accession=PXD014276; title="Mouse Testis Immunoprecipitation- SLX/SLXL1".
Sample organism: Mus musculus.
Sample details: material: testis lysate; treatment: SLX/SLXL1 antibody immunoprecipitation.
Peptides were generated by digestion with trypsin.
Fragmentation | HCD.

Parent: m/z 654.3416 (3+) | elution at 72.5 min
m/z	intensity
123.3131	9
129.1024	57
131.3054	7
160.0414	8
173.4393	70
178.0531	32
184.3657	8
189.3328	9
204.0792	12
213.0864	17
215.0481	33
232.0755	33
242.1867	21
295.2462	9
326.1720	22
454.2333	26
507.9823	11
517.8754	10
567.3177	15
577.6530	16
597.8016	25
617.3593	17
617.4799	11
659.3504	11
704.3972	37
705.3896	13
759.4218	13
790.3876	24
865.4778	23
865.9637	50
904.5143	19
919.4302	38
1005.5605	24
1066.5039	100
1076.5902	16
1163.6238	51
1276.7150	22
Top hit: AC[Carbamidomethyl]PDLQLSATSISSGPTKK
Probability: 0.99
Mods: carbamidomethylation on C2 | Formula: C82H141N23O30S | Protein: Pericentriolar material 1 protein (Pcm1, Q9R0L6) | Location: 767-785 | Residues the ladder does not order: A1-C2, P3-D4, L5-Q6, S11-I12, S14-K19
Annotation:
617.3593,y6
704.3972,y7
904.5143,y9
1005.5605,y10
1076.5902,y11
1163.6238,y12
1276.7150,y13
759.4218,y15²⁺
865.4778,y17²⁺
232.0755,b2
129.1024,y1-H2O
204.0792,a2
326.1720,PDL internal
454.2333,PDLQ internal
567.3177,PDLQL internal